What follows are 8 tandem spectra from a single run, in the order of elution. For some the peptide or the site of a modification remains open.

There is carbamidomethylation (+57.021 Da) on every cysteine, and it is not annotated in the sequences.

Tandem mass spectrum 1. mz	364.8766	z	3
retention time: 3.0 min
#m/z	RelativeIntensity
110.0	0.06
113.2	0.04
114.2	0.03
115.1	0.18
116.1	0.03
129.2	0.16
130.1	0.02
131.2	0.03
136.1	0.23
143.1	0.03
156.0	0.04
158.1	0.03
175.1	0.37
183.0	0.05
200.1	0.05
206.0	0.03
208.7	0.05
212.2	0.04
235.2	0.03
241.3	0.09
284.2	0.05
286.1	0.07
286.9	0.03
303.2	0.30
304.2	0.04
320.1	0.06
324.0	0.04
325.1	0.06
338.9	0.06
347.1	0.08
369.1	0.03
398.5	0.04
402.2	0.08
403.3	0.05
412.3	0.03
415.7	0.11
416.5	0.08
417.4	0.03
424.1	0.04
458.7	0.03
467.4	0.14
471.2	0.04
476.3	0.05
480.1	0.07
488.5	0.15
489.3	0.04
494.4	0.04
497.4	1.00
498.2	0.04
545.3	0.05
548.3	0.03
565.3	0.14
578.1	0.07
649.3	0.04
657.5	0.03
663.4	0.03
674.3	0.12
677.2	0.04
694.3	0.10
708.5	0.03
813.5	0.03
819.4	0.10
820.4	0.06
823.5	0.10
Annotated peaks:
175.1  y1
303.2  y2
545.3  y4
674.3  y5
415.7  y6++
497.4  y7++
548.3  b4
677.2  b5
488.5  y7-H2O++
402.2  b3-NH3
235.2  a2
136.1  imm Y
First choice: VYREELKR [almost certain]
Mass error: -0.7 ppm; Protein: Annexin A1 (ANXA1, P04083)

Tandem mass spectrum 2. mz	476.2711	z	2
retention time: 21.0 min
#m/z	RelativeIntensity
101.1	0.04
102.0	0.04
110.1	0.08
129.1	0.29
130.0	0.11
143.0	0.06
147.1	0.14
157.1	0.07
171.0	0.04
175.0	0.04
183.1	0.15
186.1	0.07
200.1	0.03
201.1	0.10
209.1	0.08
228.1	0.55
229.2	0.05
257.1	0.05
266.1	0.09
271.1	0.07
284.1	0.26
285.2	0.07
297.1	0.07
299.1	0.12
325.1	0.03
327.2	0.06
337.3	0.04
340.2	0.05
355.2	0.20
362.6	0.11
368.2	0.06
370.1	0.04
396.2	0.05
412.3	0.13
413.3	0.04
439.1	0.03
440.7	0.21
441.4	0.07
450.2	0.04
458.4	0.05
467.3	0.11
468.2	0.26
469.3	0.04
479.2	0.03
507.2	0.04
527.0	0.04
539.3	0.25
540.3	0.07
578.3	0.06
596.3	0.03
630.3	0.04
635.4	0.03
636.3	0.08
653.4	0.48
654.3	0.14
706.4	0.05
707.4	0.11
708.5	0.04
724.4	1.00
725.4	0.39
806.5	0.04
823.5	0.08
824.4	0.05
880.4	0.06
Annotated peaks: none made
First choice: no peptide assigned

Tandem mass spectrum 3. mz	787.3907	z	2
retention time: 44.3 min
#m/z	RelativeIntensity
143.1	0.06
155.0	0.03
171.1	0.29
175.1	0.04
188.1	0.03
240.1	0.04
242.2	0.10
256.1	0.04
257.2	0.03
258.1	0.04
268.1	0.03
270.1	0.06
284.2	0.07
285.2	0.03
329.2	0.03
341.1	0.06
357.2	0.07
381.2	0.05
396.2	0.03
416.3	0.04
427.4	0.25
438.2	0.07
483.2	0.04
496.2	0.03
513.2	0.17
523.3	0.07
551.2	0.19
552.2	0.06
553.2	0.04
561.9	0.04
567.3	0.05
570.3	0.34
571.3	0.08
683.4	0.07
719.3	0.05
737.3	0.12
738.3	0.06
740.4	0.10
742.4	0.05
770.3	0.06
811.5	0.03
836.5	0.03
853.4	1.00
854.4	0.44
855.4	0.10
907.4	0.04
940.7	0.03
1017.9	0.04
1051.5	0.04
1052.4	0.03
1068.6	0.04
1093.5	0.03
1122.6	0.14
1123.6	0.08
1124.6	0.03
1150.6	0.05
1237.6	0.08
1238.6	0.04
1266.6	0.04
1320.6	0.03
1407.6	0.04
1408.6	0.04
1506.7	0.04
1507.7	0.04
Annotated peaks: none made
First choice: no reliable match

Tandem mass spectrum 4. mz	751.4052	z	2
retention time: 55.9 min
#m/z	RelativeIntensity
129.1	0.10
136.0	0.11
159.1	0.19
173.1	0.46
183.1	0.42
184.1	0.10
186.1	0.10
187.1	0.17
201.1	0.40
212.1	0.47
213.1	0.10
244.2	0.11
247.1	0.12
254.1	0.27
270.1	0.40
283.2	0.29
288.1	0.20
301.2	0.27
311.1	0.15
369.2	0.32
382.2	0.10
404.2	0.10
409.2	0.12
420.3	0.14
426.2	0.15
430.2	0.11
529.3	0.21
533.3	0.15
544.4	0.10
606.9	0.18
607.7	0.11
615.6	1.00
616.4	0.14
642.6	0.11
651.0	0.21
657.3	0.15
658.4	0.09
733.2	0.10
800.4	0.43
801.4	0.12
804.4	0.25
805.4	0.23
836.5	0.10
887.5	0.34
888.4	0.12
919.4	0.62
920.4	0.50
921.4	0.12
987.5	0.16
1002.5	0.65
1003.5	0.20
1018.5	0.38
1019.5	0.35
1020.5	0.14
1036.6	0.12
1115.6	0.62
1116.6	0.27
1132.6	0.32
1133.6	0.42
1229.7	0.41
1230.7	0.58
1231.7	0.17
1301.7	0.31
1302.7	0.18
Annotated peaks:
420.3  y4
533.3  y5
800.4  y8
887.5  y9
1002.5  y10
1115.6  y11
1301.7  y13
201.1  b2
288.1  b3
129.1  y1-H2O
183.1  b2-H2O
270.1  b3-H2O
369.2  b4-H2O
173.1  a2
801.4  y8 M+1
888.4  y9 M+1
1003.5  y10 M+1
1116.6  y11 M+1
1302.7  y13 M+1
First choice: SISVIDSPGILSGEK [highly likely]
Mass error: -5.1 ppm; Protein: EH domain-containing protein 4 (EHD4, Q9H223)

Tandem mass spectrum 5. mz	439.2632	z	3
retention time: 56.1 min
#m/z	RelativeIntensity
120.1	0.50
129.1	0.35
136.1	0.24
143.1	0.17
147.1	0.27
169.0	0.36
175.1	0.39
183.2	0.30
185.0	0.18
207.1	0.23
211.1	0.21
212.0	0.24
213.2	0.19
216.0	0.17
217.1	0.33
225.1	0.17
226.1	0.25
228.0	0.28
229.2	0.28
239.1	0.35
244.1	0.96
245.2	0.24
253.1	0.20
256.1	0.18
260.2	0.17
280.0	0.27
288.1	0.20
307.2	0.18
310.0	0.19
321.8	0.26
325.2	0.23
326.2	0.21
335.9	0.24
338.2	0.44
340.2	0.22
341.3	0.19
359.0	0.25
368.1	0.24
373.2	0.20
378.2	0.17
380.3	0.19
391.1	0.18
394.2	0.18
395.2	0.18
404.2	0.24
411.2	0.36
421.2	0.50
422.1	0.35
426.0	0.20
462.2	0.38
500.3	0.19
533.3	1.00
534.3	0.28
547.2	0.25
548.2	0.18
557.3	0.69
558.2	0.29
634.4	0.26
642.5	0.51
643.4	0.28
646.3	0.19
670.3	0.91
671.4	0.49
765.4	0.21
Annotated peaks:
147.1  y1
244.1  y2
391.1  y3
462.2  y4
533.3  y5
646.3  y6
380.3  y7++
500.3  b4
557.3  b5
670.3  b6
335.9  b6++
129.1  y1-H2O
226.1  y2-H2O
373.2  y3-H2O
765.4  b7-H2O
120.1  imm F
534.3  y5 M+1
558.2  b5 M+1
671.4  b6 M+1
First choice: TRIEGLLAAFPK [almost certain]
Mass error: +1.4 ppm; Protein: Coatomer subunit delta (ARCN1, P48444)

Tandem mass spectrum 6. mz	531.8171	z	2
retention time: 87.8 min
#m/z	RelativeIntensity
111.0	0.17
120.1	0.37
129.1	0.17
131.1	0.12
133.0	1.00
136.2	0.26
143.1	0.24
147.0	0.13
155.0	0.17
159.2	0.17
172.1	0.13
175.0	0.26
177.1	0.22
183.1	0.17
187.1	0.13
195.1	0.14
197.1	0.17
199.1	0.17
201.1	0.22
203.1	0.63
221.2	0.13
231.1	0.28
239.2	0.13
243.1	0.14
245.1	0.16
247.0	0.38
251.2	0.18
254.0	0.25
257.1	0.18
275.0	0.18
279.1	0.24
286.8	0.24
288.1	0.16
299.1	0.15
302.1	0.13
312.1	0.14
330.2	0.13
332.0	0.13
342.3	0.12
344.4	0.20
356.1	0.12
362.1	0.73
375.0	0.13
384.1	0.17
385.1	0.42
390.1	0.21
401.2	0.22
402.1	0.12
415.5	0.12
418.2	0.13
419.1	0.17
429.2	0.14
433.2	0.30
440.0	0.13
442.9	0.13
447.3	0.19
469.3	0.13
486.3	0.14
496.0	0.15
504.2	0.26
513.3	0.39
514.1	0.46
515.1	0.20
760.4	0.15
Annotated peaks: none made
First choice: unassigned

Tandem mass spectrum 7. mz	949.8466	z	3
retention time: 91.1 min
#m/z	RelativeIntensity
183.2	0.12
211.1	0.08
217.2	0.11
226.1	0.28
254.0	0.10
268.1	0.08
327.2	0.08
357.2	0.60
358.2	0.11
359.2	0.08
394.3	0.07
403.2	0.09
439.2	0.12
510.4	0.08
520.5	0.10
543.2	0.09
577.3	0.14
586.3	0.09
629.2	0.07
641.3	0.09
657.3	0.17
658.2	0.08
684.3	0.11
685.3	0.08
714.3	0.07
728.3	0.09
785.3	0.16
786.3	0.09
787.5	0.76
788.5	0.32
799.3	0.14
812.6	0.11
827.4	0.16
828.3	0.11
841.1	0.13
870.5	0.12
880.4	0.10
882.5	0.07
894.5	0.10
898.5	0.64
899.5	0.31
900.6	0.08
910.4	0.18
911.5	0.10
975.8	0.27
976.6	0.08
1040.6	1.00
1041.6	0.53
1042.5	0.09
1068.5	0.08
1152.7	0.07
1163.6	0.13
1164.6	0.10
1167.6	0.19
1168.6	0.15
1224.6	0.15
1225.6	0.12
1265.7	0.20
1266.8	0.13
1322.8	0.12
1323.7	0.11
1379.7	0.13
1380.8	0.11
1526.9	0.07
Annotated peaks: none made
First choice: none found

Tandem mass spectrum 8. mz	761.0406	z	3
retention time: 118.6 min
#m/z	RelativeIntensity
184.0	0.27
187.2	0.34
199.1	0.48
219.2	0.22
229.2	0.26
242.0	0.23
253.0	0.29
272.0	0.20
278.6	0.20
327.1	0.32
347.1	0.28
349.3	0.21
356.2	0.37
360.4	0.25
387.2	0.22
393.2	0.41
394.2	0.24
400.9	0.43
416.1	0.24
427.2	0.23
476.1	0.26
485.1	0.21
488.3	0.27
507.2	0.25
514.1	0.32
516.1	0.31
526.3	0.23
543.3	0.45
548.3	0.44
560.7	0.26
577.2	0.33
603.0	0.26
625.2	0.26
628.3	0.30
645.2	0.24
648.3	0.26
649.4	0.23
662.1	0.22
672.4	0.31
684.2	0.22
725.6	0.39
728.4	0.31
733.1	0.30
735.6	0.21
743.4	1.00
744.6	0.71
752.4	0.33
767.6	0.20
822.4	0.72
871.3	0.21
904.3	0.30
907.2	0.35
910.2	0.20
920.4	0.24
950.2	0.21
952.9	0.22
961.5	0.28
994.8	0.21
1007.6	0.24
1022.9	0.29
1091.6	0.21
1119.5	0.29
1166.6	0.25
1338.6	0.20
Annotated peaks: none made
First choice: no reliable match

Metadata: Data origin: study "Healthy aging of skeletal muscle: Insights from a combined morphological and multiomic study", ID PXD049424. The material is from Homo sapiens. Experimental condition: material: skeletal muscle biopsy; clinical group: healthy (no neuromuscular disorder); extract: whole tissue protein lysate, tryptic digest. Enzyme: trypsin. Instrument: Orbitrap Fusion Lumos (fragmentation by HCD). MS2 resolution: low (0.5 m/z tolerance).